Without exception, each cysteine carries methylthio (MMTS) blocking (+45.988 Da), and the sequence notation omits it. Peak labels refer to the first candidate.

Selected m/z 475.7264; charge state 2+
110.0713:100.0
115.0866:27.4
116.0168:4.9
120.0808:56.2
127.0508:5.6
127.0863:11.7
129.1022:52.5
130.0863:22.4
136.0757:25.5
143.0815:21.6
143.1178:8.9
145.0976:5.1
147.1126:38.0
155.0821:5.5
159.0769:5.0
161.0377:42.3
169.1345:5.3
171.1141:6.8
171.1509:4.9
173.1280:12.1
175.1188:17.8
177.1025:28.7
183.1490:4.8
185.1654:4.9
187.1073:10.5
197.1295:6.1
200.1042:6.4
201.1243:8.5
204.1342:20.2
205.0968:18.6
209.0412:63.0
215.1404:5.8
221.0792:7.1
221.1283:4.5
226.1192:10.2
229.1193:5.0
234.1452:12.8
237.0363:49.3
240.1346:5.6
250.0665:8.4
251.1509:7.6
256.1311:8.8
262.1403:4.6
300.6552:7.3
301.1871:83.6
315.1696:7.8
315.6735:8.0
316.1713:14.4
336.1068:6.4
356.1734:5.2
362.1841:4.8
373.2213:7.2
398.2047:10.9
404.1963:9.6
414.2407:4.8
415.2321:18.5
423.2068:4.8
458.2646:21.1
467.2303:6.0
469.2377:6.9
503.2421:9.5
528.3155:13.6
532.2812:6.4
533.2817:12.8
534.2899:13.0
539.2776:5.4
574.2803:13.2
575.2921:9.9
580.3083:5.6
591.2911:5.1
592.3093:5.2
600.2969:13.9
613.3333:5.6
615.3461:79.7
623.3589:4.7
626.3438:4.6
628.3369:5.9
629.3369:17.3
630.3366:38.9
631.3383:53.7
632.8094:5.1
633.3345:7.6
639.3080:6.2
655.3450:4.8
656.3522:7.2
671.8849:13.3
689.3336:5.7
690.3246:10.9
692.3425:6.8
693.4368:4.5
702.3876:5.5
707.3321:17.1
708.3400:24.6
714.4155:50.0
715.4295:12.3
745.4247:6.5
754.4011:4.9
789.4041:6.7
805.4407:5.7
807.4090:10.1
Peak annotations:
| m/z | ion |
|---|---|
| 147.1126 | y1 |
| 204.1342 | y2 |
| 301.1871 | y3 |
| 415.2321 | y4 |
| 528.3155 | y5 |
| 615.3461 | y6 |
| 714.4155 | y7 |
| 237.0363 | b2 |
| 336.1068 | b3 |
| 129.1022 | y1-H2O |
| 130.0863 | y1-NH3 |
| 187.1073 | y2-NH3 |
| 398.2047 | y4-NH3 |
| 423.2068 | y8-H2O++ |
| 209.0412 | a2 |
Match: SCVSLNPGK
Estimated confidence: 99%
PTMs: only the fixed ones; Formula: C38H67N11O13S2; Precursor error: +2.2 ppm; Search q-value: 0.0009; Protein: Macrophage mannose receptor 1 (Mrc1, D3ZD31); Position in protein: 322-330; Organism: Rattus norvegicus; Order taken from the database: S1-C2

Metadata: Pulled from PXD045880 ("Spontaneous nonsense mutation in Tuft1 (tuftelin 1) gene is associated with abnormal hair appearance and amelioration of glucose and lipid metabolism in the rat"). The sample was taken from Rattus norvegicus. Conditions of this sample: strain: BXH6 recombinant inbred; material: liver; genotype: wild type. Protease: trypsin. MS instrument: Orbitrap Exploris 480 | fragmentation: HCD.